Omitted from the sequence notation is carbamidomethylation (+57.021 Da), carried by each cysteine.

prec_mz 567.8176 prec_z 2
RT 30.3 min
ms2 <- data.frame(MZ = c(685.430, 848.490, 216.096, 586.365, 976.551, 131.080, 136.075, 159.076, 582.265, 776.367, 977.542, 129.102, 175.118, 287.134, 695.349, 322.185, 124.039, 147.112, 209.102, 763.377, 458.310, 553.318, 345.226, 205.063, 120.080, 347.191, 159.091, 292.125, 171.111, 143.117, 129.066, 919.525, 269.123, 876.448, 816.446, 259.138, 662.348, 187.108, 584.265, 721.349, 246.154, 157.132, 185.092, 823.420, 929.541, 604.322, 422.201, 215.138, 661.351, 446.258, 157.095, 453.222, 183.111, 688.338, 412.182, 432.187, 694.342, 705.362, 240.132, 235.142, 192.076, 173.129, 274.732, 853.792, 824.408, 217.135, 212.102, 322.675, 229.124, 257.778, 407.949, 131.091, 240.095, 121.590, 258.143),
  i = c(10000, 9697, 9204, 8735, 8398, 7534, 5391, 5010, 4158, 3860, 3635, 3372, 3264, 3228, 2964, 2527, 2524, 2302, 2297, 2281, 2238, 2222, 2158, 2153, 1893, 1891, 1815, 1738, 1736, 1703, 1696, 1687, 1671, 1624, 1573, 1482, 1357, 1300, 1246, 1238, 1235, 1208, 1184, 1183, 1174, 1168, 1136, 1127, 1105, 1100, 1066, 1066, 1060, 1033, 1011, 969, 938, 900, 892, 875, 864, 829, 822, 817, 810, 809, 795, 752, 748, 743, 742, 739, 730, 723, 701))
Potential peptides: {"SAGAYVQIVAR": 0.99}
Mods: none; Elemental formula: C50H83N15O15; Matched intensity: 53%; Bond coverage: 9 of 10; Neutral mass: 1133.621 Da; Order taken from the database: S1-A2
What each peak is: 175.118 is y1, 246.154 is y2, 345.226 is y3, 458.310 is y4, 586.365 is y5, 685.430 is y6, 848.490 is y7, 919.525 is y8, 976.551 is y9, 159.076 is b2, 216.096 is b3, 287.134 is b4, 269.123 is b4-H2O, 432.187 is b5-H2O, 131.080 is a2, 259.138 is a4, 129.066 is int AG, 143.117 is int VA-CO, 171.111 is int VA, 292.125 is int GAY, 136.075 is Y immonium

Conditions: The proteins underwent trypsin digestion. Setup: Orbitrap Exploris 480, HCD.